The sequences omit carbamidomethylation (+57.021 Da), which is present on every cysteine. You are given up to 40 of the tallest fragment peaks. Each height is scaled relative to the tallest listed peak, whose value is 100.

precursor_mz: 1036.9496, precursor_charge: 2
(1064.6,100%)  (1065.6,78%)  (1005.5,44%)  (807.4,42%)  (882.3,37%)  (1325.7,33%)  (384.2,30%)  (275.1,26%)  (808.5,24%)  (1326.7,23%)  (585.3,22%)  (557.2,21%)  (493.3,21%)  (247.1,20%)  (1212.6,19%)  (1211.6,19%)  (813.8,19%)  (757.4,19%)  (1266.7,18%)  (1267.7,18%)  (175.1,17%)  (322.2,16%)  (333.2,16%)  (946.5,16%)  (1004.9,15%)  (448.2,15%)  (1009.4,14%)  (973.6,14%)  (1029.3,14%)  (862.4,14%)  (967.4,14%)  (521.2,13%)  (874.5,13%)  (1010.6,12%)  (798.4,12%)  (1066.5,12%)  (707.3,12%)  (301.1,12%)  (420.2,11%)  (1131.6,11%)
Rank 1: YM[+15.9949]HHYNFPPYSTGETGR, 99%
Modifications: oxidation on M2; Elemental formula: C93H125N25O28S; Calculated monoisotopic mass: 2071.8847 Da; Precursor error: -0.0 ppm; Matched intensity: 51%; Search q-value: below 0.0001; From protein: Polyribonucleotide nucleotidyltransferase (pnp, A0QVQ5); Location: 408-424
What each peak is:
ion	m/z
y1	175.1
y3	333.2
a3	420.2
b3	448.2
a4	557.2
b4	585.3
y7	707.3
b6	862.4
y15²⁺	882.3
y16-H2O²⁺	946.5
y9	967.4
b7	1009.4
y10	1064.6
y10 iso1	1065.6
y11	1211.6
y12	1325.7
y12 iso1	1326.7

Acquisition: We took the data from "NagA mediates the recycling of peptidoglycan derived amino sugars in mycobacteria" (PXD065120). The sample was prepared from Mycolicibacterium smegmatis. Cleavage enzyme: trypsin. The instrument used was Orbitrap Fusion. MS2 resolution: low (0.5 m/z tolerance).